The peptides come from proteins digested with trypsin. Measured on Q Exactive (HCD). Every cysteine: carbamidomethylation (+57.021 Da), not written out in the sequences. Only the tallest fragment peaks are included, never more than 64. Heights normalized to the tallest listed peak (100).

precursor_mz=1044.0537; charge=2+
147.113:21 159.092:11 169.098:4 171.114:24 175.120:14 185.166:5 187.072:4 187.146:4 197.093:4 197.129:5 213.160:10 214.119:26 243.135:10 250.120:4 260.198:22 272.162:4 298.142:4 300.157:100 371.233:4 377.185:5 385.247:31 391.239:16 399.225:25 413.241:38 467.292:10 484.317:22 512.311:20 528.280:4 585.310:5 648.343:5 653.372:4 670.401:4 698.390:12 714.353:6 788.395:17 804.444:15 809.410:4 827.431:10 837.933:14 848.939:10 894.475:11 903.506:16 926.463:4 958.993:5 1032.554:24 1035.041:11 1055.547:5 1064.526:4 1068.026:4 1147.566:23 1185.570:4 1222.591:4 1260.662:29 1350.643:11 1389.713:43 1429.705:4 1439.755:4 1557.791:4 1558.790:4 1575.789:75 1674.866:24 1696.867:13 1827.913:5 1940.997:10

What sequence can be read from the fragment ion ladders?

Neutral precursor mass: 2086.093 Da, from m/z 1044.0537 at charge 2+.

y series read C-terminus first; origin at water plus a proton (19.018):
y1 147.113: +128.095 = K
y2 260.198: +113.085 = L/I
y3 391.239: +131.041 = M
y5 648.343: +257.104 = a mass that would fit A + W, or E + Q
y6 804.444: +156.101 = R
y7 903.506: +99.062 = V
y8 1032.554: +129.048 = E
y9 1147.566: +115.012 = D
y10 1260.662: +113.096 = L/I
y11 1389.713: +129.051 = E
y12 1575.789: +186.076 = W
y13 1674.866: +99.077 = V
Gap from the last y ion to MH+: 412.23 = residues left unassigned

The b-ion series, read from the N-terminus, with a start of 1.007 (one proton):
b2 171.114: +170.107 = a mass that would fit A + V, or G + L/I
b3 300.157: +129.043 = E
b4 413.241: +113.084 = L/I
b5 512.311: +99.070 = V
b6 698.390: +186.079 = W
b7 827.431: +129.041 = E
b9 1055.547: +228.116 = a mass that would fit D + L/I, or E + V
b? 1439.755: +384.208 = residues left unassigned
b? 1696.867: +257.112 = a mass that would fit A + W, or E + Q
b? 1827.913: +131.046 = M
b? 1940.997: +113.084 = L/I
MH+ less water exceeds the last b ion by 128.09, corresponding to K

These singly charged ions give only part of the sequence: {170.107}ELVWELDEVR{257.112}MLK. I and L are not distinguished.

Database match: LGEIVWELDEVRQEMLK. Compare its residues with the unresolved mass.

Gap 170.107 -> LG (170.106)
Gap 257.112 -> QE (257.101)
Total: 2086.077 Da calculated, 2086.093 Da from the precursor.

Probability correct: 0.99
Peak annotations: y1 +K = 147.113, y2 +L = 260.198, y3 +M = 391.239, y5 +QE = 648.343, y6 +R = 804.444, y7 +V = 903.506, y8 +E = 1032.554, y9 +D = 1147.566, y10 +L = 1260.662, y11 +E = 1389.713, y12 +W = 1575.789, y12++ = 788.395, y13 +V = 1674.866, y13++ = 837.933, y14++ +I = 894.475, y15++ +E = 958.993, b2 +LG = 171.114, b3 +E = 300.157, b4 +I = 413.241, b5 +V = 512.311, b6 +W = 698.390, b7 +E = 827.431, b9 +LD = 1055.547, b12 +EVR = 1439.755, b14 +QE = 1696.867, b14++ = 848.939, b15 +M = 1827.913, b16 +L = 1940.997, y12-H2O = 1557.791, b7-H2O = 809.410, a3 = 272.162, a4 = 385.247, a5 = 484.317, precursor-H2O++ = 1035.041, IV-CO internal = 185.166, GE internal = 187.072, IV internal = 213.160, EI internal = 243.135, GEIV internal = 399.225, EIVW internal = 528.280, immonium W = 159.092, y12-H2O isotope = 1558.790